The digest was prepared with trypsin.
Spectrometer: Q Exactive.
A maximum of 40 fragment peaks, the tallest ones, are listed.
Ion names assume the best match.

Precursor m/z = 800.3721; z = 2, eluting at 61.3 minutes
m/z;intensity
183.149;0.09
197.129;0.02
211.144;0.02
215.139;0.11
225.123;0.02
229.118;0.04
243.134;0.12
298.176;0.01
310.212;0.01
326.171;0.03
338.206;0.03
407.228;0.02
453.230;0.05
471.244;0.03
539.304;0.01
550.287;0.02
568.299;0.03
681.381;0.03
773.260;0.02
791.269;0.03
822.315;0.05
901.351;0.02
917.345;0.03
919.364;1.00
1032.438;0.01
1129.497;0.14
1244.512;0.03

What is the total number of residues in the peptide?
It contains 13 residues.

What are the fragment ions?
ion	m/z
int. PI-CO	183.149
int. PI	211.144
a2	215.139
b2-H2O	225.123
int. LD	229.118
b2	243.134
int. LDP	326.171
b3-H2O	338.206
b4-H2O	453.230
b4	471.244
b5-H2O	550.287
b5	568.299
b6	681.381
int. PPC[Carbamidomethyl]EC[Carbamidomethyl]E	773.260
y6	822.315
y7-H2O	901.351
y7	919.364
y8	1032.438
y9	1129.497
y10	1244.512

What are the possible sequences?
ELLDPIPPC[Carbamidomethyl]EC[Carbamidomethyl]EK (0.99)